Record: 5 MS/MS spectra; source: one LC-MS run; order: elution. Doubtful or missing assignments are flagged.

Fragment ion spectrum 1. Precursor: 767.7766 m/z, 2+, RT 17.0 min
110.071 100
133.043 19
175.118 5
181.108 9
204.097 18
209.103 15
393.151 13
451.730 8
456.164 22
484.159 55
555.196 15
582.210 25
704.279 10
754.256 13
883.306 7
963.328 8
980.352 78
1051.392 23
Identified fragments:
175.118,y1 +R
582.210,y4 +C[+57.0215]C[+57.0215]S
754.256,y6 +GD
883.306,y7 +E
980.352,y8 +P
1051.392,y9 +A
484.159,b4
555.196,b5 +A
963.328,y8-NH3
456.164,a4
181.108,internal-HA-CO
209.103,internal-HA
110.071,imm(H)
133.043,imm(C(cam))
Interpretation: [+42.0106]-SGC[+57.0215]HAPEGDC[+57.0215]C[+57.0215]SR (99%)
Explained intensity: 89%
From protein: Methylthioribulose-1-phosphate dehydratase (APIP, F7AII2)
Measured neutral mass: 1533.539 Da

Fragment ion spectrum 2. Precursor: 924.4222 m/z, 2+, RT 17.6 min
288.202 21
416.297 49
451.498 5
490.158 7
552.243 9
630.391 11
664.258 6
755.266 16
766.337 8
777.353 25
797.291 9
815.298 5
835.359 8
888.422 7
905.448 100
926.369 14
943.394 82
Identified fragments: none
Interpretation: unassigned
Measured neutral mass: 1846.830 Da

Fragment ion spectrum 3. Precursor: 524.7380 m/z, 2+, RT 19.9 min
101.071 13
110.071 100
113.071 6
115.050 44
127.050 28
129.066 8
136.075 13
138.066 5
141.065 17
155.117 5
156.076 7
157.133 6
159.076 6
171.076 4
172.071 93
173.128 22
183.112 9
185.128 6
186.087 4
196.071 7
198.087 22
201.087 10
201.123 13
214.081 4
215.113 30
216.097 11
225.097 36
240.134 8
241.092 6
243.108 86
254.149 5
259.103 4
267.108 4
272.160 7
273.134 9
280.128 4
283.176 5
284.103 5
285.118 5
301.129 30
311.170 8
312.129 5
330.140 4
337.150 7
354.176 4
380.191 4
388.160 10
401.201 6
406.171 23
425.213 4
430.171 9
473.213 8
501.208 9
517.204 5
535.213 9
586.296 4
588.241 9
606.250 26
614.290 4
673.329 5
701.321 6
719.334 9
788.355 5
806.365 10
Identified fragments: none
Interpretation: unidentified
Measured neutral mass: 1047.461 Da

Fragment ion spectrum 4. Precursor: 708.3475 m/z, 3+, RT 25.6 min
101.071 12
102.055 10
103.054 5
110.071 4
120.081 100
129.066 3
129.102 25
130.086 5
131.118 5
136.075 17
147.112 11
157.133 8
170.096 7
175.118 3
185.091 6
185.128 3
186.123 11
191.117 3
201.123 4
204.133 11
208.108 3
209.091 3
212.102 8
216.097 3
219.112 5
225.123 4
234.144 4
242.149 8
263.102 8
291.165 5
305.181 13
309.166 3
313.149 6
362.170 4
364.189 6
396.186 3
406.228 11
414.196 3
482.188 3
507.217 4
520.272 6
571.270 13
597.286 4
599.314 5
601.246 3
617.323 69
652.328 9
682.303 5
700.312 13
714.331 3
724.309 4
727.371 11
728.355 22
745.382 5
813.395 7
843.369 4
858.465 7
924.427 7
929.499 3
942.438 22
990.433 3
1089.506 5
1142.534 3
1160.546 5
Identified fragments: none
Interpretation: none found
Measured neutral mass: 2122.021 Da

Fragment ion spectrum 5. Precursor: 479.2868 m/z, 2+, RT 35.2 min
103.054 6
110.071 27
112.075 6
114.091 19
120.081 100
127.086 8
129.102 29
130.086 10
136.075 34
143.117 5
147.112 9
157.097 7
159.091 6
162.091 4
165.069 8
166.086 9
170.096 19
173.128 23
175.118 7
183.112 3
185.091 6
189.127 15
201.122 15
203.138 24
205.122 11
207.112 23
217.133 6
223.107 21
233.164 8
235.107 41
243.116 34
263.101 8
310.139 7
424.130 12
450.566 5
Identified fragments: none
Interpretation: no confident match
Measured neutral mass: 956.559 Da

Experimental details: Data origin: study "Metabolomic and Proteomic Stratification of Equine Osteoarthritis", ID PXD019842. The sample was obtained from Equus caballus. Digestion: trypsin. For these measurements the instrument was Q Exactive.